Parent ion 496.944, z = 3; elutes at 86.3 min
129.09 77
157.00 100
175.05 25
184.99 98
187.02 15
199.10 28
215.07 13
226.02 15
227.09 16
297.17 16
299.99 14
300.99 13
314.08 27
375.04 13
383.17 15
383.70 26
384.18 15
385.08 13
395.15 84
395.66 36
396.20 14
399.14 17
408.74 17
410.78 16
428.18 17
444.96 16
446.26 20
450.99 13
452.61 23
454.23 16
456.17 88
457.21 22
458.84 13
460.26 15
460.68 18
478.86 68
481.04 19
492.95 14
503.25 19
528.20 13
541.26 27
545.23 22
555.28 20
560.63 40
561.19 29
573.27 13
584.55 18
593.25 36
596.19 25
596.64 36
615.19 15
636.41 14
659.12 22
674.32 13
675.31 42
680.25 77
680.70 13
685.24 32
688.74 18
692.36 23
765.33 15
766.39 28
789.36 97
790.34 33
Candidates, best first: {"LALADTDPVHPLAR": "99%"}
Bond coverage: 11 of 13 | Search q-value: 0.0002 | Source protein: N-acetyltransferase (H16_B1681, Q0K0K8) | Position in protein: 57-70 | Protein's organism: Cupriavidus necator | Order not shown by the fragments: P11-A13
Assigned peaks: 157.00 (a2 or y1-H2O); 175.05 (y1); 184.99 (b2); 395.15 (y7^2); 399.14 (b8^2); 452.61 (y8^2); 456.17 (y4); 457.21 (y4 M+1); 503.25 (y9^2); 560.63 (y10^2); 593.25 (y5); 596.64 (y11^2); 674.32 (y6-H2O); 675.31 (y6-NH3); 688.74 (y13^2); 692.36 (y6); 789.36 (y7); 790.34 (y7 M+1)

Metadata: Organism(s): Cupriavidus necator H16. Sample conditions: strain: H16 (ATCC 17699); material: cell pellet; medium: defined minimal medium DSM 55 modified. The protein sample was treated with trypsin for digestion. The measurements were made on Orbitrap Fusion Lumos. The fragment scans are low resolution (about ±0.5 m/z).